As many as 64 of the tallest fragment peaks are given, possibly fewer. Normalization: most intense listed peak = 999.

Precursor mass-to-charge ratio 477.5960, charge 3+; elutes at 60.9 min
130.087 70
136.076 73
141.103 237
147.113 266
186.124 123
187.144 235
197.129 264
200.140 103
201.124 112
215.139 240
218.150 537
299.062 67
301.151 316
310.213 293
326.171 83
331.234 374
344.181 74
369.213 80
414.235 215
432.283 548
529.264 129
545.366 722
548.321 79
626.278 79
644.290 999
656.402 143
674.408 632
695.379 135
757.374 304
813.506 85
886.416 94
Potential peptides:
  [Carbamidomethyl]-KDIDDLELTLAK [very likely]
Chemical formula: C62H107N15O23
Precursor error: -0.2 ppm
Backbone bonds with an ion: 11 of 11
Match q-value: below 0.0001
Neutral mass: 1429.766 Da
Order not shown by the fragments: none
Ion assignments:
644.290  b5
545.366  y5
674.408  y6
432.283  y4
218.150  y2
331.234  y3
301.151  b2
757.374  b6
147.113  y1
197.129  internal-LT-H2O
215.139  internal-LT
187.144  internal-LT-CO
414.235  b3
656.402  y6-H2O
529.264  b4
186.124  b1
201.124  y2-NH3
200.140  y2-H2O
886.416  b7
326.171  internal-ELT-H2O
626.278  b5-H2O
344.181  internal-ELT
130.087  y1-NH3

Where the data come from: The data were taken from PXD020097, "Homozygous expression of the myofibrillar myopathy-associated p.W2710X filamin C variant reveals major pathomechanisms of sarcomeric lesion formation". Source species: Mus musculus. Recorded for this sample: material: soleus muscle fiber sarcoplasm, laser-microdissected; extract: tryptic digest. Digested with trypsin. Mass spectrometer: Q Exactive.